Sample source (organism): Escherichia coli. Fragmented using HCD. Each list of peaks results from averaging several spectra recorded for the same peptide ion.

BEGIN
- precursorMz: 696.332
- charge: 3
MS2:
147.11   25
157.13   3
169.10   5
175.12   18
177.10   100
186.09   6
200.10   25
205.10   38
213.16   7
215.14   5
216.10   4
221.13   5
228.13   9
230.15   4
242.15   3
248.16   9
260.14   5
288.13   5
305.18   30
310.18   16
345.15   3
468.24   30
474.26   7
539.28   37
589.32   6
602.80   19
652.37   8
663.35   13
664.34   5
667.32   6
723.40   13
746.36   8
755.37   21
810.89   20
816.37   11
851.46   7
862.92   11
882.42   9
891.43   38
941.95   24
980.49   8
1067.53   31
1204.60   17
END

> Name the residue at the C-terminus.
K, lysine.

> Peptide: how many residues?
20 amino acid residues.

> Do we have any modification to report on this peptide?
No modifications to list.

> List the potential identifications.
GFTGSQGTFHSEQAIAYGTK
Confidence: 99%

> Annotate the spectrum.
y1 147.11, a2 177.10, internal-QG 186.09, internal-QA 200.10, b2 205.10, internal-SQ 216.10, y2-18 230.15, y2 248.16, b3-18 288.13, y3 305.18, b4-18 345.15, y4 468.24, y5 539.28, y11(2+) 602.80, y6 652.37, y7 723.40, y14-18(2+) 746.36, y14(2+) 755.37, y15-17(2+) 810.89, y8 851.46, y16(2+) 862.92, y17-18(2+) 882.42, y17(2+) 891.43, y18(2+) 941.95, y9 980.49, y10 1067.53, y11 1204.60

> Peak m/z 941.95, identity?
The identity of the m/z 941.95 peak is y18(2+): the last 18 residues (TGSQGTFHSEQAIAYGTK), charge 2+.

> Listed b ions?
b2.

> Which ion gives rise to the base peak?
Peak m/z 177.10 -> a2: the first 2 residues (GF), charge 1+, minus CO.